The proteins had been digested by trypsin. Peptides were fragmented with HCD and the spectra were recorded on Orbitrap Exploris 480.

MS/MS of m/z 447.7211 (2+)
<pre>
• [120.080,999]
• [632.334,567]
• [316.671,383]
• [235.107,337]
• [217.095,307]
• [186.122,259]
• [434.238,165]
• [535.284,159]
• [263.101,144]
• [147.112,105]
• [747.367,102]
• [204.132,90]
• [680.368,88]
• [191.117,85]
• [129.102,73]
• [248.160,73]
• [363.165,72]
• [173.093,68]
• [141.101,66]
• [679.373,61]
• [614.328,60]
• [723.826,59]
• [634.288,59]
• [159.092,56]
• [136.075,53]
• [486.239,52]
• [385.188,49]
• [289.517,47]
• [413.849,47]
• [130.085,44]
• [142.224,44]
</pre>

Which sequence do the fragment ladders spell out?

The precursor appears at m/z 447.7211 with charge 2+; its neutral mass is 893.428 Da.

y ions read from the C-terminal end; the starting point is water plus a proton (19.018):
y1 147.112: +128.094 = K
y2 248.160: +101.048 = T
y3 434.238: +186.078 = W
y4 535.284: +101.046 = T
y5 632.334: +97.050 = P
y6 747.367: +115.033 = D
The gap from the last y ion to the whole peptide (MH+) is 147.07, which corresponds to F

Spectrum assigned to FDPTWTK (calc. 893.428 Da).

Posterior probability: 0.99
Peak labels: 120.080 = imm. F, 632.334 = y5, 316.671 = y5²⁺, 235.107 = a2, 434.238 = y3, 535.284 = y4, 263.101 = b2, 147.112 = y1, 747.367 = y6, 129.102 = y1-H2O, 248.160 = y2, 614.328 = y5-H2O, 159.092 = imm. W, 385.188 = internal-PTW, 130.085 = y1-NH3